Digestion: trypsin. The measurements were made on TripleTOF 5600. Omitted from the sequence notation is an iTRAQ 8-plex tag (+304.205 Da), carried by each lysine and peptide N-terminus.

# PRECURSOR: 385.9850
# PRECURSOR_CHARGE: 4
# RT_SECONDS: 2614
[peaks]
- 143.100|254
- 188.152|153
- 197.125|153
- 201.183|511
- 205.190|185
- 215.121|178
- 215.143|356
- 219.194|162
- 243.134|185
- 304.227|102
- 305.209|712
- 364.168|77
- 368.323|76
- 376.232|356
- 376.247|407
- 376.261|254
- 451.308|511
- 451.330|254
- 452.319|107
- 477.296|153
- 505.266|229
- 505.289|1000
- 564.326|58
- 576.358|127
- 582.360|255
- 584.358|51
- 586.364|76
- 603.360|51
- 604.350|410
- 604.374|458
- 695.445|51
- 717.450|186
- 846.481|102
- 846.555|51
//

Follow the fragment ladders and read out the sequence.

Precursor (4+) at m/z 385.9850: neutral mass 1539.911 Da.

The y series goes from the C-terminus, and its starting value is water plus a proton (19.018):
y1 451.308: +432.290 = K(+304.21)
y2 582.360: +131.052 = M
y3 695.445: +113.085 = L/I
The whole peptide (MH+) lies 845.47 above the last y ion, matching an unassigned stretch

Start at 1.007 (a proton) and follow the b series from the N-terminus:
b1 376.247: +375.240 = A with the terminal +304.21
b2 505.289: +129.042 = E
b3 604.350: +99.061 = V
b4 717.450: +113.100 = L/I
b5 846.481: +129.031 = E
From the last b ion to the whole peptide (MH+, less water): 676.43 = an unassigned stretch

We match the spectrum to AEVLELMK, calculated mass 1539.916 Da. These steps cannot tell L from I.

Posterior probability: 99%
Annotated peaks: cleaved tag at 305.209; b1 at 376.247; y1 at 451.308; y1 M+1 at 452.319; a2 at 477.296; b2 at 505.289; a3 at 576.358; y2 at 582.360; b3-H2O at 586.364; b3 at 604.350; y3 at 695.445; b4 at 717.450; b5 at 846.481